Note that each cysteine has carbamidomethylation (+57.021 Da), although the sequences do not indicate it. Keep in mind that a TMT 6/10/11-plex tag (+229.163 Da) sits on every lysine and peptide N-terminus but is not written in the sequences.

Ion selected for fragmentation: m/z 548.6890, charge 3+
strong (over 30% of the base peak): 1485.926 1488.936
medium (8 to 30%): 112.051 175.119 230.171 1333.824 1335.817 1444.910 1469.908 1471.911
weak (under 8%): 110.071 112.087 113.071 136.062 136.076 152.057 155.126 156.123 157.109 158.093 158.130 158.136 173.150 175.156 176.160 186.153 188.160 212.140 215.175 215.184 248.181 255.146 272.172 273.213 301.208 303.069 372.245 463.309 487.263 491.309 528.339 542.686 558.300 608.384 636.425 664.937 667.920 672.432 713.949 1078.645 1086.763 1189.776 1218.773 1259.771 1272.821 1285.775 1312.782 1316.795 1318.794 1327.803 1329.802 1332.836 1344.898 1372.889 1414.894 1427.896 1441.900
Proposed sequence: AAKKAGGTPR (highly likely)
Mass error: +0.0 ppm; Explained intensity: 21%; Bonds covered: 7 of 9; Organism: Homo sapiens
Labelled peaks:
175.119,y1
272.172,y2
487.263,y5
558.300,y6
1272.821,y8
672.432,y9++
301.208,b1
372.245,b2
1086.763,b4
636.425,b7++
1372.889,b8
157.109,y1-H2O
158.093,y1-NH3
255.146,y2-NH3
273.213,a1
1344.898,a8
542.686,precursor-H2O+++
112.087,imm. R-NH3
230.171,tag ion

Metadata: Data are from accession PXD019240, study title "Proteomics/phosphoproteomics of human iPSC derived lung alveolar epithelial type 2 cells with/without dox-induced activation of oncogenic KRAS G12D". The sample was taken from Homo sapiens. Sample conditions: strain: iPSC line with NKX2-1 GFP and SFTPC tdTomato reporters; material: iPSC-derived alveolar epithelial type 2 cells; genotype: doxycycline-inducible KRAS G12D in AAVS1; extract: phosphopeptide enrichment; tmt mix: doxycycline vs vehicle. The protease used was trypsin. Note that the instrument was Q Exactive HF-X. Peaks come from MaxQuant's processed lists, in which most multiply charged fragments are given as 1+.